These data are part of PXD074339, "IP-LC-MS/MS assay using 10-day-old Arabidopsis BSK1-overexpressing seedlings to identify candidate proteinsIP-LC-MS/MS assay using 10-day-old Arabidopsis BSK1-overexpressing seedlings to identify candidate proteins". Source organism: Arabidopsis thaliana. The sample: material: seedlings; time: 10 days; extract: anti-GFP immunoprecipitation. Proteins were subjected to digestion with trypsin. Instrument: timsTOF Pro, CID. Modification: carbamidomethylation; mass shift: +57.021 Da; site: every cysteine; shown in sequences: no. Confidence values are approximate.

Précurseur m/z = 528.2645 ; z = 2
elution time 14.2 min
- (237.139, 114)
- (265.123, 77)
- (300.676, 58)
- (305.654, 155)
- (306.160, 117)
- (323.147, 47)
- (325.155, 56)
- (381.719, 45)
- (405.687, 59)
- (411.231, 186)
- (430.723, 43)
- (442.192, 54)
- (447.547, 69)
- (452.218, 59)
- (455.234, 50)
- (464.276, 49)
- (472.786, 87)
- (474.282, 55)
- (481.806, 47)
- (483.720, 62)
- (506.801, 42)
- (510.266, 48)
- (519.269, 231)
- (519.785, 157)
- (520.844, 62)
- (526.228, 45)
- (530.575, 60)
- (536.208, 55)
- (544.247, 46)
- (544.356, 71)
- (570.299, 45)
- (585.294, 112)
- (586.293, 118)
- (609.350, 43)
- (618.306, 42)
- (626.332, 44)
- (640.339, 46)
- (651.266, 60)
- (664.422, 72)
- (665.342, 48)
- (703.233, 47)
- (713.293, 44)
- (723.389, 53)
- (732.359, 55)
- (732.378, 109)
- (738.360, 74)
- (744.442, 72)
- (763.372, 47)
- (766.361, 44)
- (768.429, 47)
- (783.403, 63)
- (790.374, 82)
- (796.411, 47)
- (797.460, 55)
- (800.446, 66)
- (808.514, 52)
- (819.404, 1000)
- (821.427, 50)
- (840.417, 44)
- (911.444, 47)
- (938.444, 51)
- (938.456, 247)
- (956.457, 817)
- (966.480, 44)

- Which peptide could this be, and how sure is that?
  - VHSFSSYTK [confident]

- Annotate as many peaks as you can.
  237.139 (b_2); 265.123 (int. YT); 306.160 (b_3-H2O); 323.147 (b_6^2+); 411.231 (y_3); 519.269 (p-H2O^2+); 585.294 (y_5); 732.359 (y_6); 790.374 (b_7-H2O); 819.404 (y_7); 938.444 (y_8-H2O); 956.457 (y_8)

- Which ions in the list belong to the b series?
  b2 and b6.

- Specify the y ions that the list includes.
  y3, y5, y6, y7 and y8.

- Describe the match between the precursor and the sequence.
  The mass error is +5.8 ppm, as the calculated m/z is 528.2615.

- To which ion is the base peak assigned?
  The peak at m/z 819.404 is y_7: the last 7 residues (SFSSYTK), charge 1+.